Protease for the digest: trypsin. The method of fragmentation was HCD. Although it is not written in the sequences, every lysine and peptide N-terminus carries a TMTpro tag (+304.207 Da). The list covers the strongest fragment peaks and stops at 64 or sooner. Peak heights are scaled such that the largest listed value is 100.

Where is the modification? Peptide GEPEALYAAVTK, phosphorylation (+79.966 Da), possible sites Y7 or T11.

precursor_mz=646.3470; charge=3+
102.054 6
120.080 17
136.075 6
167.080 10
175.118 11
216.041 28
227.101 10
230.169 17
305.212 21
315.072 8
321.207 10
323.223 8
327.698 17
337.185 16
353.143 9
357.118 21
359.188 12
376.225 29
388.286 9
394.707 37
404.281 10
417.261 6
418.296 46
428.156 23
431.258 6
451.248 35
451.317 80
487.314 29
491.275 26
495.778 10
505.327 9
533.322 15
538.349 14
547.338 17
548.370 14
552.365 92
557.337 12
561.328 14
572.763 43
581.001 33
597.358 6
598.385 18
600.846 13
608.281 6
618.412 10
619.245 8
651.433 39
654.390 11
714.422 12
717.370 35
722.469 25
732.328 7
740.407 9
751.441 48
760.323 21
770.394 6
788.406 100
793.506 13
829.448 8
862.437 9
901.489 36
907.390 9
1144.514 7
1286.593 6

Supporting ion data: y2 at 552.365, y3 at 651.433 and y4 at 722.469. Fit: Y7, not T11. Assigned site Y7: GEPEALY[Phospho]AAVTK.

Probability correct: 99%
Marked peaks: 451.317 (y1), 552.365 (y2), 651.433 (y3), 722.469 (y4), 793.506 (y5), 491.275 (b2), 717.370 (b4), 788.406 (b5), 901.489 (b6), 1144.514 (b7), 1286.593 (b9), 770.394 (b5-H2O), 428.156 (internal-ALY[Phospho]), 102.054 (imm(E)), 136.075 (imm(Y)), 216.041 (imm(Y(ph))), 305.212 (tag ion)